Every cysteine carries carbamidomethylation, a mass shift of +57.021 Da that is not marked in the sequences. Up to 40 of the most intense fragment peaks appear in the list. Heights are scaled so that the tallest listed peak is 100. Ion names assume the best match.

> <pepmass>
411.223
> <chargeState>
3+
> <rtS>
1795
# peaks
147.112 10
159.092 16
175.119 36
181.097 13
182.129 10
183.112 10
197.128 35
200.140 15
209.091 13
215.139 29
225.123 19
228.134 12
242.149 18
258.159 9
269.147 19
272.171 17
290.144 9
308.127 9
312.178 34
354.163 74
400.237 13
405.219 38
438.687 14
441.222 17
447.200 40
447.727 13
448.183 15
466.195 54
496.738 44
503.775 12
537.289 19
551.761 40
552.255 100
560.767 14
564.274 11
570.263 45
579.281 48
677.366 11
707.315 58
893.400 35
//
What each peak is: 175.119 y1 +R, 272.171 y2 +P, 537.289 y4 +HQ, 269.147 y4²⁺, 503.775 y9²⁺, 209.091 b2-NH3, 564.274 b6-H2O, 677.366 b7-H2O, 405.219 precursor-H2O³⁺
First choice: QPLGEGLHQPR
Assignment confidence: very high
Mods: none; Chemical formula: C53H86N18O16; Theoretical neutral mass: 1230.6469 Da; Intensity explained: 17%; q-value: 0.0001; Taxon: Bos taurus; Measured neutral mass: 1230.647 Da; Order not fixed by the main ion series: Q1-P2, L3-L7, H8-Q9

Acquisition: The sample comes from Bos taurus. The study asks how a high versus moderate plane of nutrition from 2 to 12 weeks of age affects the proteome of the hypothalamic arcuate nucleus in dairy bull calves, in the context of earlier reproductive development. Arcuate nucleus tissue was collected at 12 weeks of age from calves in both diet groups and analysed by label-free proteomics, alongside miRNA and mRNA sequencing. Experimental condition: material: hypothalamic arcuate nucleus. The peptides result from digestion with trypsin. Setup: Q Exactive HF, HCD.